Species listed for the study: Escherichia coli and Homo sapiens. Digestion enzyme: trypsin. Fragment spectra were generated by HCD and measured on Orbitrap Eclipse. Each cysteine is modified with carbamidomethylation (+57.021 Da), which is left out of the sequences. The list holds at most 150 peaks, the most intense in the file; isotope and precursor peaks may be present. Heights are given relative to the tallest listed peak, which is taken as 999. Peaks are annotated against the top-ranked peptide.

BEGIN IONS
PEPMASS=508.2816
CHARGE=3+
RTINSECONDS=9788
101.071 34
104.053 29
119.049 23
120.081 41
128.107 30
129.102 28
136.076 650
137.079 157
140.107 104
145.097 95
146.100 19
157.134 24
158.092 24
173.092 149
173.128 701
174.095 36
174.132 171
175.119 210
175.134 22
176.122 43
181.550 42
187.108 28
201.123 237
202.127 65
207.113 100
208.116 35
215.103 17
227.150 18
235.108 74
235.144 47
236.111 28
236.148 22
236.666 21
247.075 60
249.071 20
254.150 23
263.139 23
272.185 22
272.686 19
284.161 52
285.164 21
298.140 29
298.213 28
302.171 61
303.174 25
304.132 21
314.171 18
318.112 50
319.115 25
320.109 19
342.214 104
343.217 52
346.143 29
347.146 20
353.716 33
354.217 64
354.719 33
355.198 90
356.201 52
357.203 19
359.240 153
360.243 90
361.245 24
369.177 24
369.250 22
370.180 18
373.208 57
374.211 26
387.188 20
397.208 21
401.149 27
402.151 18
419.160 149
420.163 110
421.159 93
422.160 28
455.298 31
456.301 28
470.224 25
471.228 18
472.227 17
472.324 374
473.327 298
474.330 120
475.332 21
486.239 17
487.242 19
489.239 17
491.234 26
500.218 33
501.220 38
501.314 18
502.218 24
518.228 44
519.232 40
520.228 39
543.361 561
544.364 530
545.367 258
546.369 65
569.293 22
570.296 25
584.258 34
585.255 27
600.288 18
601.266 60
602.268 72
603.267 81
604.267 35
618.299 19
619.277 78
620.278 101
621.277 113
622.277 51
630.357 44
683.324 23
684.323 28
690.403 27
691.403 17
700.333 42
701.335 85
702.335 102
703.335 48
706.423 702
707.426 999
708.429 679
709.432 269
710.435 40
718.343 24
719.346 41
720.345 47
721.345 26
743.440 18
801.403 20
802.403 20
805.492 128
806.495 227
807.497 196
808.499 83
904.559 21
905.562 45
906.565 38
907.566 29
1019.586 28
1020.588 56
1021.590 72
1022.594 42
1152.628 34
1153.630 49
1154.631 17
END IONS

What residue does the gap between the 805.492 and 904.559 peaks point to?
The difference is 99.067, which corresponds to valine (V), residue mass 99.068.

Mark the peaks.
175.12 is y(1), 359.24 is y(2), 472.32 is y(3), 236.67 is y(3) 2+, 543.36 is y(4), 272.19 is y(4) 2+, 706.42 is y(5), 353.72 is y(5) 2+, 805.49 is y(6), 904.56 is y(7), 1019.59 is y(8), 201.12 is b(2), 302.17 is b(3), 373.21 is b(4), 619.28 is b(6), 718.34 is b(7), 158.09 is y(1)-NH3, 342.21 is y(2)-NH3, 455.30 is y(3)-NH3, 284.16 is b(3)-H2O, 355.20 is b(4)-H2O, 486.24 is b(5)-H2O, 601.27 is b(6)-H2O, 700.33 is b(7)-H2O, 173.13 is a(2), 145.10 is internal TA-CO, 173.09 is internal TA, 187.11 is internal DV-CO, 207.11 is internal YA-CO, 215.10 is internal DV, 235.11 is internal YA, 235.14 is internal VY-CO, 247.08 is internal MD, 263.14 is internal VY, 298.21 is internal LK[Propionyl], 304.13 is internal TAM, 314.17 is internal DVV, 318.11 is internal AMD, 346.14 is internal MDV, 369.25 is internal ALK[Propionyl], 419.16 is internal TAMD, 104.05 is Imm-M, 136.08 is Imm-Y, 137.08 is Imm-Y 13C, 146.10 is internal TA-CO 13C, 174.10 is internal TA 13C, 174.13 is a(2) 13C, 175.13 is a(2) 13C2, 176.12 is y(1) 13C, 202.13 is b(2) 13C, 208.12 is internal YA-CO 13C, 236.11 is internal YA 13C, 285.16 is b(3)-H2O 13C, 303.17 is b(3) 13C, 319.12 is internal AMD 13C, 343.22 is y(2)-NH3 13C, 374.21 is b(4) 13C

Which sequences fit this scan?
* TVTAMDVVYALK[Propionyl]R (confidence 0.90)